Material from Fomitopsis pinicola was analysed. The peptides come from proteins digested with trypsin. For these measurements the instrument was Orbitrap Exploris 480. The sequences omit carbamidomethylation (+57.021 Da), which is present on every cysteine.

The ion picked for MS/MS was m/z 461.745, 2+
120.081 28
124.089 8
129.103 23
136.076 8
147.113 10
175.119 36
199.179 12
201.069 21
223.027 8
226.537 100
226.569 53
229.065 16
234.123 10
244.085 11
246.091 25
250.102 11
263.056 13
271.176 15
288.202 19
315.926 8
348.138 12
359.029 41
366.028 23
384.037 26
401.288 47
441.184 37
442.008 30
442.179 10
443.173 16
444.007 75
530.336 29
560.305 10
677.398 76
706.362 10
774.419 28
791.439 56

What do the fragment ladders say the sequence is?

The precursor's neutral mass is 921.475 Da, given m/z 461.745 and charge 2+.

Reading from the C-terminal end, the y series starts at water plus a proton (19.018):
y1 175.119: +156.101 = R
y2 288.202: +113.083 = L/I
y3 401.288: +113.086 = L/I
y4 530.336: +129.048 = E
y5 677.398: +147.062 = F
y6 791.439: +114.041 = N
Delta (MH+ - last y): 131.04 = M

Assigned peptide MNFEIIR, theoretical mass 921.474 Da. The masses do not tell L from I, so that choice is not read from the ladders.

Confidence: 0.99
Marked peaks:
175.119  y1
288.202  y2
401.288  y3
530.336  y4
677.398  y5
791.439  y6
246.091  b2
271.176  y2-NH3
774.419  y6-NH3
229.065  b2-NH3
120.081  imm(F)